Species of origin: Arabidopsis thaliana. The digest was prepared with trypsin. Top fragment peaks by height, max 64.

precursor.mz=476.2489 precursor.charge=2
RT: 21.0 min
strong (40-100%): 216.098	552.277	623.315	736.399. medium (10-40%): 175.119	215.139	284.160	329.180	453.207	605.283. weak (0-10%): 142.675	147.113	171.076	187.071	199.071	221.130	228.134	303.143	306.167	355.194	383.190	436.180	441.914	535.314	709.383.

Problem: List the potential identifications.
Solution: TNIAVYDR (99%)

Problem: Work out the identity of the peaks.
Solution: y1+ at 175.119, b2-NH3+ at 199.071, b2+ at 216.098, int(NI) at 228.134, b3+ at 329.180, b4-NH3+ at 383.190, y3-NH3+ at 436.180, y3+ at 453.207, y4+ at 552.277, y5+ at 623.315, y6+ at 736.399

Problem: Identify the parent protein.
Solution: Small ribosomal subunit protein mS78 (rPPR3a) (At1g55890, Q9LG23), residues 72 to 79; it is shared, with other genes numbering 2.

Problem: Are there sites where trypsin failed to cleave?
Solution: None were missed.

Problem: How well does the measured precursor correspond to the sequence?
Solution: The error is +1.2 ppm, given a calculated m/z of 476.2483.